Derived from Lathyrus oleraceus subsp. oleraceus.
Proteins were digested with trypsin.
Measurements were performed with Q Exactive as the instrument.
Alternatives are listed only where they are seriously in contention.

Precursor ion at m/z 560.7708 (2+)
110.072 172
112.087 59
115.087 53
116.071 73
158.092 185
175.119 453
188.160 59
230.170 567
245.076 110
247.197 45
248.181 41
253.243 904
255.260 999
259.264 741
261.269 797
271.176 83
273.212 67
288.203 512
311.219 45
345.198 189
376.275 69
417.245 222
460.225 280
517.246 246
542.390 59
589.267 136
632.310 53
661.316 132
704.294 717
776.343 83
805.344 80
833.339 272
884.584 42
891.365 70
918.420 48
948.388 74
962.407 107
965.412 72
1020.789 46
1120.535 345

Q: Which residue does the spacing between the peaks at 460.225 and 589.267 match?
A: The difference is 129.042, which corresponds to glutamate (E), residue mass 129.043.

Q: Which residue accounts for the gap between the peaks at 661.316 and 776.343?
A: The gap is 115.027, which matches aspartate (D), residue mass 115.027.

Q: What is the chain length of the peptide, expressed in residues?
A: It has 7 residues.

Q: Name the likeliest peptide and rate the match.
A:
1. (tmt)-DDEDELR | 99%

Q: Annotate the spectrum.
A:
m/z 112.087: imm R-NH3
m/z 158.092: y1-NH3
m/z 175.119: y1
m/z 230.170: cleaved tag
m/z 271.176: y2-NH3
m/z 288.203: y2
m/z 345.198: b1
m/z 417.245: y3
m/z 460.225: b2
m/z 589.267: b3
m/z 661.316: y5
m/z 704.294: b4
m/z 776.343: y6
m/z 805.344: a5
m/z 833.339: b5
m/z 1120.535: parent

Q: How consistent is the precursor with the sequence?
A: By calculation the m/z is 560.7696, which means an error of +2.1 ppm.

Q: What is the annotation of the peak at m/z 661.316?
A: The peak at m/z 661.316 is the ion y5, which here means the last 5 residues (EDELR), charge 1+.

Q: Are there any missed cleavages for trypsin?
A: Missed cleavages: none.